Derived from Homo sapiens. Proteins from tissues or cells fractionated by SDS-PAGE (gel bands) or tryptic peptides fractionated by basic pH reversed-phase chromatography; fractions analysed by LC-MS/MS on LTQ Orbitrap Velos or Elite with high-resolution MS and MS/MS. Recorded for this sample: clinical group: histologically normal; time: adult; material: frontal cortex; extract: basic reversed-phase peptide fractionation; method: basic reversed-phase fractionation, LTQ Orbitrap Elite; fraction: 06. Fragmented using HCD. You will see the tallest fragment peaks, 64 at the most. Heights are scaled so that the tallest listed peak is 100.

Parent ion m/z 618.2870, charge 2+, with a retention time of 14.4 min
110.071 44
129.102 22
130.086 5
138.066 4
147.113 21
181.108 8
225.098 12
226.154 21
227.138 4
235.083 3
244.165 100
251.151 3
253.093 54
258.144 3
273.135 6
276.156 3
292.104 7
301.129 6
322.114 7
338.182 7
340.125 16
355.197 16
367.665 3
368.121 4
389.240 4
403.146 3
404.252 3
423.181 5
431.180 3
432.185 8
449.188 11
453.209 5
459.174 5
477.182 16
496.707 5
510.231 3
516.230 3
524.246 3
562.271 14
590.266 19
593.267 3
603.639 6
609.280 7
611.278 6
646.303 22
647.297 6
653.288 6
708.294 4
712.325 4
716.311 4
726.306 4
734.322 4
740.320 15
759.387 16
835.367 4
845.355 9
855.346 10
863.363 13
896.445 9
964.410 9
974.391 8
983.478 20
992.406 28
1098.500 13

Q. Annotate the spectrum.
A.
110.071,immonium H
129.102,y1-H2O
130.086,y1-NH3
147.113,y1
225.098,a2
226.154,y2-H2O
227.138,y2-NH3
235.083,b2-H2O
244.165,y2
251.151,internal HL
253.093,b2
258.144,internal LGS
322.114,b3-H2O
338.182,internal SHL
340.125,b3
355.197,y3-H2O
367.665,b7++
403.146,internal GSEE
423.181,b8-H2O++
432.185,b8++
449.188,a4
453.209,internal DSHL
459.174,b4-H2O
477.182,b4
496.707,b9++
562.271,a5
590.266,b5
609.280,precursor-H2O++
646.303,y6
716.311,b7-H2O
734.322,b7
759.387,y7
835.367,a8
845.355,b8-H2O
863.363,b8
896.445,y8
964.410,a9
974.391,b9-H2O
983.478,y9
992.406,b9
1098.500,y10

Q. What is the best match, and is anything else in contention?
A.
1. HDSHLGSEEPK (confidence 99%)

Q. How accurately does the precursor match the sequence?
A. The computed m/z is 618.2862; the error is therefore +1.3 ppm.